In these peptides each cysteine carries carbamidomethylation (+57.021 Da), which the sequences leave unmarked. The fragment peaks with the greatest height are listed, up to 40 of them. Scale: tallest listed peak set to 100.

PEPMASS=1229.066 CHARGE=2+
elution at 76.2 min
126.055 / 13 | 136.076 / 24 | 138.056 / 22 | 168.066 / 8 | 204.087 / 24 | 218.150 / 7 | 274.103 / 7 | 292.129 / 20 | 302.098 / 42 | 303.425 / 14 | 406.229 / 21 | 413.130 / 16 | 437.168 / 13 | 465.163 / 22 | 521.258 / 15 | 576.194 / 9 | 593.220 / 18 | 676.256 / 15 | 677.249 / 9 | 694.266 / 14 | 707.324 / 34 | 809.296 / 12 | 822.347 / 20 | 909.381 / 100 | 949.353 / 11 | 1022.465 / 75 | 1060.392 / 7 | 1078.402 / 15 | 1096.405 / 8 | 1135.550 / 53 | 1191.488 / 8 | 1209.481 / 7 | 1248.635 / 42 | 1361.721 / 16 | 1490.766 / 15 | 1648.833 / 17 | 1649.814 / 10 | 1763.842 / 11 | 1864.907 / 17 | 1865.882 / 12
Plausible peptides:
* N[Deamidated]GEYQTDGTEILLLSDGEDSTAK: 98%
Chemical formula: C102H161N25O45
Calculated mass: 2456.1078 Da
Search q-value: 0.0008
Marked peaks:
| m/z | ion |
|---|---|
| 136.076 | immonium Y |
| 218.150 | y2 |
| 274.103 | a3 |
| 292.129 | YQ internal |
| 302.098 | b3 |
| 406.229 | y4 |
| 437.168 | a4 |
| 465.163 | b4 |
| 521.258 | y5 |
| 576.194 | b5-NH3 |
| 593.220 | b5 |
| 676.256 | b6-H2O |
| 677.249 | b6-NH3 |
| 694.266 | b6 |
| 707.324 | y7 |
| 809.296 | b7 |
| 822.347 | y8 |
| 909.381 | y9 |
| 949.353 | b9-H2O |
| 1022.465 | y10 |
| 1078.402 | b10-H2O |
| 1096.405 | b10 |
| 1135.550 | y11 |
| 1191.488 | b11-H2O |
| 1209.481 | b11 |
| 1248.635 | y12 |
| 1361.721 | y13 |
| 1490.766 | y14 |
| 1648.833 | y16 |
| 1763.842 | y17 |
| 1864.907 | y18 |

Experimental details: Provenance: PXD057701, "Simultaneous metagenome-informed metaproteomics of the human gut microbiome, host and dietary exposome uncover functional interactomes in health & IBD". The study's record names Homo sapiens and Mus musculus. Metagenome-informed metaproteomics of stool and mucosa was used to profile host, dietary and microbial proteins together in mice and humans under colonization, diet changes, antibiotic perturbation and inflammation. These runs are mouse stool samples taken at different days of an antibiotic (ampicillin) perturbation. The proteins were cleaved with trypsin. Peptide fragmentation: HCD.